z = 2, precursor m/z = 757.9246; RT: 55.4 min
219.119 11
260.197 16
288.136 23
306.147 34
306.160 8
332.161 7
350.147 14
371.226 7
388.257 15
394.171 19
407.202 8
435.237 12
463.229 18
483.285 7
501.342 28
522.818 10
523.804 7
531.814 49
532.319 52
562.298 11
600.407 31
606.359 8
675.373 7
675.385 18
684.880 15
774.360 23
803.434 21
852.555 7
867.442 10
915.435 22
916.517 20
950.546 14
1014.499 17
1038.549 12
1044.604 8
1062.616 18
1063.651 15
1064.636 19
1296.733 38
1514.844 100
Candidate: FASFPDHLVIQIK, 0.99
Mods: none; Formula: C73H111N17O18; Calculated monoisotopic mass: 1513.8293 Da; Explained intensity: 72%; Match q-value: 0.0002; Neutral mass: 1513.835 Da; Residues whose order the peaks leave open: F1-A2, D6-L8
Peaks accounted for:
- 1514.844: precursor
- 532.319: y9++ M+1
- 531.814: y9++
- 1296.733: y11
- 306.147: b3
- 600.407: y5
- 501.342: y4
- 288.136: b3-H2O
- 915.435: b8
- 1062.616: y9
- 463.229: int. PDHL
- 675.385: y12-H2O++
- 1014.499: b9
- 260.197: y2
- 388.257: y3
- 684.880: b12++
- 350.147: int. PDH
- 562.298: int. PDHLV
- 522.818: y9-H2O++
- 1044.604: y9-H2O
- 483.285: y8++
- 332.161: int. SFP
- 371.226: y3-NH3

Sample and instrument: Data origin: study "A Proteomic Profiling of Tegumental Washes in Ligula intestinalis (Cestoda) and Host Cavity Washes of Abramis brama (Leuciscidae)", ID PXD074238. Sample conditions: extract: PBS wash with protease inhibitors. Digestion: trypsin. Note that the instrument was timsTOF Pro.